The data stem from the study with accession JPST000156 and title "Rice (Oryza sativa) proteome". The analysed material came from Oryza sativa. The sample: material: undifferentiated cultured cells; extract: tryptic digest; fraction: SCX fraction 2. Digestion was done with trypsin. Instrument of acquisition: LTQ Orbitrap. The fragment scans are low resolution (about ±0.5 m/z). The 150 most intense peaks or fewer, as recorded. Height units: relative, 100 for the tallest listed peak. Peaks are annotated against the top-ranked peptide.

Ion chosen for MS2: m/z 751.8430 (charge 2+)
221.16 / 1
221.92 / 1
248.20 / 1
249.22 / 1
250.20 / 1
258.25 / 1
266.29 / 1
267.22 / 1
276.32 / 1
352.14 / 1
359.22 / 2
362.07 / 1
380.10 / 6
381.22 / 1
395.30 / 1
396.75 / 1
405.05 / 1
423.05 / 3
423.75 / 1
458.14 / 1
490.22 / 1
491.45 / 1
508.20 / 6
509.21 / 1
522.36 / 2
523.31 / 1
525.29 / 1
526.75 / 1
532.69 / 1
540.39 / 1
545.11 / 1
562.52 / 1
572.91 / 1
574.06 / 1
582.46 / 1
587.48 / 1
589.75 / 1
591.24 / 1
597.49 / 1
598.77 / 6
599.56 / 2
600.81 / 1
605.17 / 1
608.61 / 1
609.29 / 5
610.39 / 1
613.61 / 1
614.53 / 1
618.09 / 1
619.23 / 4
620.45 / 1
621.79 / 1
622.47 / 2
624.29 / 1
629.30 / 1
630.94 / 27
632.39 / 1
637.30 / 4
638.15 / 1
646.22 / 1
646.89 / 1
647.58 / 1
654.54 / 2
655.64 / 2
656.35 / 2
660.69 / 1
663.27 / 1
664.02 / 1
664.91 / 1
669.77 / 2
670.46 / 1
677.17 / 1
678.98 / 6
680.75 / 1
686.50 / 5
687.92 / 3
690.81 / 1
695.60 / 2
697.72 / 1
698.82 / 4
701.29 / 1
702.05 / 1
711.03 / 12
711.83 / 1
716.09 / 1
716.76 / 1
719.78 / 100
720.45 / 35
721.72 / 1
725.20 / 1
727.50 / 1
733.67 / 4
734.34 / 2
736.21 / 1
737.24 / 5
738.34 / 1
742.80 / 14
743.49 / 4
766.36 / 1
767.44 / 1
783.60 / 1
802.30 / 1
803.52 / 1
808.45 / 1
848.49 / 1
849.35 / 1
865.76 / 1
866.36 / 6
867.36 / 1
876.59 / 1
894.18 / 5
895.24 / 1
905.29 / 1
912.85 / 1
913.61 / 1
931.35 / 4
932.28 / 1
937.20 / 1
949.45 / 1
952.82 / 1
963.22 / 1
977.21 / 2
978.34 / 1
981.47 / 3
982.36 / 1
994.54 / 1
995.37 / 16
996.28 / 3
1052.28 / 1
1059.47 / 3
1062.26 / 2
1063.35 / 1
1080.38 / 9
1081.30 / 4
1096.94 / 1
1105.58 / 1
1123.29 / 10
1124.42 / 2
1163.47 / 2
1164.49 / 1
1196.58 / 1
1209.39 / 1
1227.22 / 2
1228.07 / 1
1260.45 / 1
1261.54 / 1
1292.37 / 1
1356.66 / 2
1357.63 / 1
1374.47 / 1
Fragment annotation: y3 +M[Oxidation]EK 423.05, y6 +QSV 737.24, y8 +EE 995.37, y9 +K 1123.29, y10++ +H 630.94, b3 +[Acetyl]-AEH 380.10, b4 +K 508.20, b5 +E 637.30, b7 +EQ 894.18, b8 +S 981.47, b9 +V 1080.38, y6-NH3 720.45, b5-H2O 619.23, b9-H2O 1062.26, precursor-H2O++ 742.80, b3 13C 381.22, b4 13C 509.21, b5 13C 638.15, y6 13C 738.34, b7 13C 895.24, b8 13C 982.36, y8 13C 996.28, b9-H2O 13C 1063.35, b9 13C 1081.30, y9 13C 1124.42
Proposed sequence: [Acetyl]-AEHKEEQSVM[Oxidation]EK, near certain, 99%
Modified residues: acetylation on the N-terminus and oxidation on M10 | Elemental formula: C61H99N17O25S | Bonds covered: 8 of 11 | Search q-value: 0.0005